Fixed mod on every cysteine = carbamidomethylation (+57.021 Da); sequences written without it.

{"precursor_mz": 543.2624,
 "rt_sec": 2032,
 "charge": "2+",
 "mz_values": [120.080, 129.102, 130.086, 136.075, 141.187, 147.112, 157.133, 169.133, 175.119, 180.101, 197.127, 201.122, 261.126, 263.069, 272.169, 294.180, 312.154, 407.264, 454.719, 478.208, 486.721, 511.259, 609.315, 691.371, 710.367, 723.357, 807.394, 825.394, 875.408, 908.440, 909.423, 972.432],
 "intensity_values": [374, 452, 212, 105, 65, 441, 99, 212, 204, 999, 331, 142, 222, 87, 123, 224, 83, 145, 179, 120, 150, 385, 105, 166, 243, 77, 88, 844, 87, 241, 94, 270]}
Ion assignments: y1 +K = 147.112 | y2 +F = 294.180 | y3 +L = 407.264 | y5 +SD = 609.315 | y6 +T = 710.367 | y7 +D = 825.394 | y8 +M[Oxidation] = 972.432 | y8 2+ = 486.721 | b2 +LM[Oxidation] = 261.126 | y1-H2O = 129.102 | y1-NH3 = 130.086 | y7-H2O = 807.394 | y8-CH4SO 2+ = 454.719 | y8-NH3 2+ = 478.208 | b2-CH4SO = 197.127 | b3-CH4SO = 312.154 | b8-CH4SO = 875.408 | p-CH4SO 2+ = 511.259 | int M[Oxidation]D = 263.069 | imm. F = 120.080
Potential peptides:
- LM[Oxidation]DTSDLFK (0.99)
PTMs: oxidation on M2
Precursor error: -0.8 ppm
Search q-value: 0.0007
Protein: Spectrin beta chain (unc-70, E0AHA7)
Organism: Caenorhabditis elegans
Observed mass: 1084.510 Da

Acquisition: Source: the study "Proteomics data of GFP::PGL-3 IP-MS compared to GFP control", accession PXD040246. The sample under study is from Caenorhabditis elegans. The sample: material: embryos; treatment: heat stress (26 °C); extract: GFP-Trap immunoprecipitation. The digesting enzyme was trypsin. The instrument in this experiment was Orbitrap Exploris 480; ions were fragmented by HCD.